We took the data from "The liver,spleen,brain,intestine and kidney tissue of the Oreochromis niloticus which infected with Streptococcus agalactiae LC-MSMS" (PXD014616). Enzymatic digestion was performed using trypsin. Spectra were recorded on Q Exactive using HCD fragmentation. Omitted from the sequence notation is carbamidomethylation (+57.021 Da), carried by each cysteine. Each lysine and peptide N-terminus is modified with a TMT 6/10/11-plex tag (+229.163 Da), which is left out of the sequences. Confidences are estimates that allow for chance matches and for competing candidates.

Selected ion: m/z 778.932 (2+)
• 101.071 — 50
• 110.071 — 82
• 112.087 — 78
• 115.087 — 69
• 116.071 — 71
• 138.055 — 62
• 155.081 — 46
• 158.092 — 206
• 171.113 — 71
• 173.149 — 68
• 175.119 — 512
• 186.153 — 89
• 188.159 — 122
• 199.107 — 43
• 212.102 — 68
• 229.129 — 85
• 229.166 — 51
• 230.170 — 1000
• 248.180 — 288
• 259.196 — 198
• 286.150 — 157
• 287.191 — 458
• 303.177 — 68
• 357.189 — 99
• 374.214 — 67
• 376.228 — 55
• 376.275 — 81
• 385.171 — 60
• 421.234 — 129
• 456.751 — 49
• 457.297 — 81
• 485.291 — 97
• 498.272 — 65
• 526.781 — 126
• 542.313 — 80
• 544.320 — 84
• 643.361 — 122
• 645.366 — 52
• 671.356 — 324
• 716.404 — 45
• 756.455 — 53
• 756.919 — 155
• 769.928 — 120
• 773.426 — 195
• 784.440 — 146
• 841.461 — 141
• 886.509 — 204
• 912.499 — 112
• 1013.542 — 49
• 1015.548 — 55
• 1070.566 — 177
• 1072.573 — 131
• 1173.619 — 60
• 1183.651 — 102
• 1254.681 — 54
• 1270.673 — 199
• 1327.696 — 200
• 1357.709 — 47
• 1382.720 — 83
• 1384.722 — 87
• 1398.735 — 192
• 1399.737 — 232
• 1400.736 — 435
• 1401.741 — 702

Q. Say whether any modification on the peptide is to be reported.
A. None.

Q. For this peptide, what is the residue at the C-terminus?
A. Arginine [R].

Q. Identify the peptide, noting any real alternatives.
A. GPTGEIGATGLAGAR
Estimated confidence: 99%

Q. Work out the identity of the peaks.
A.
112.087	imm R-NH3
158.092	y1-NH3
171.113	IG internal
175.119	y1
199.107	PT internal
229.129	y2-NH3
230.170	tag ion
259.196	a1
286.150	y3-NH3
287.191	b1
303.177	y3
357.189	y4-NH3
374.214	y4
385.171	PTGE internal
457.297	a3
485.291	b3
542.313	b4
544.320	y6
643.361	a5
645.366	y7
671.356	b5
716.404	y8
769.928	precursor-H2O++
773.426	y9
784.440	b6
841.461	b7
886.509	y10
912.499	b8
1013.542	b9
1015.548	y11
1070.566	b10
1072.573	y12
1173.619	y13
1183.651	b11
1254.681	b12
1270.673	y14

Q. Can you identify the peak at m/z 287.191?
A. Peak m/z 287.191 -> b1: the first residue (G), charge 1+.